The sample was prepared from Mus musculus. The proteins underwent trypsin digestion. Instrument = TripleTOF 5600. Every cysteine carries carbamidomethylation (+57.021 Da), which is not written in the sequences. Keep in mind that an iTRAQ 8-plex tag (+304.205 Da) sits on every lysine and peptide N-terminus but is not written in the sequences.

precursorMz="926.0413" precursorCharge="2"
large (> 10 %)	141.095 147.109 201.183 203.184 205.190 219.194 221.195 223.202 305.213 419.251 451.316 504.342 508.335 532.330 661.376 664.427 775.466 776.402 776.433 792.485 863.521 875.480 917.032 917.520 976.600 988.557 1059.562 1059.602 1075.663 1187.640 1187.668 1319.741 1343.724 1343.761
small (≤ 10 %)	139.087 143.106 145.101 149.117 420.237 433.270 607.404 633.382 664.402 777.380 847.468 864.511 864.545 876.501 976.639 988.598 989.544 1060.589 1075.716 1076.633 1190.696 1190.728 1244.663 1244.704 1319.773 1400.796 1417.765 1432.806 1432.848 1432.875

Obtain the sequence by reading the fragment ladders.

The precursor sits at m/z 926.0413 with charge 2+, so the neutral mass is 1850.068 Da.

y series, read from the C-terminus, beginning at water plus a proton (19.018):
y1 451.316: +432.298 = K(+304.21)
y2 508.335: +57.019 = G
y3 607.404: +99.069 = V
y4 664.427: +57.023 = G
y5 792.485: +128.058 = Q
y6 863.521: +71.036 = A
y7 976.600: +113.079 = L/I
y8 1075.663: +99.063 = V
y9 1190.696: +115.033 = D
y10 1319.741: +129.045 = E
End of the y ladder to MH+: 531.33 = maybe A + R, or L/I + N, or Q + V, after taking off the terminal +304.21; order not shown

Start at 1.007 (a proton) and follow the b series from the N-terminus:
b1 419.251: +418.244 = N with the terminal +304.21
b2 532.330: +113.079 = L/I
b3 661.376: +129.046 = E
b4 776.402: +115.026 = D
b5 875.480: +99.078 = V
b6 988.557: +113.077 = L/I
b7 1059.602: +71.045 = A
b8 1187.668: +128.066 = Q
b(n) 1343.761: +156.093 = maybe R, or G + V; order not shown
b(n) 1400.796: +57.035 = G
From the final b ion to the full peptide (MH+, water subtracted): 432.27 = K(+304.21)

Match: NIEDVIAQGVGK, calculated mass 1850.072 Da. Telling L from I takes more than these masses.

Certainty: 0.99
Peak assignments: 776.402 -> b4+; 875.480 -> b5+; 419.251 -> b1+; 988.557 -> b6+; 508.335 -> y2+; 863.521 -> y6+; 664.427 -> y4+; 661.376 -> b3+; 532.330 -> b2+; 1059.602 -> b7+; 1075.663 -> y8+; 451.316 -> y1+; 976.600 -> y7+; 1319.741 -> y10+; 504.342 -> a2+; 1187.668 -> b8+; 305.213 -> tag ion; 917.520 -> p-NH3++; 1343.761 -> b10+; 917.032 -> p-H2O++; 792.485 -> y5+; 775.466 -> y5-NH3+; 1244.663 -> b9+; 1190.696 -> y9+; 607.404 -> y3+; 1432.848 -> y11+; 633.382 -> a3+; 1400.796 -> b11+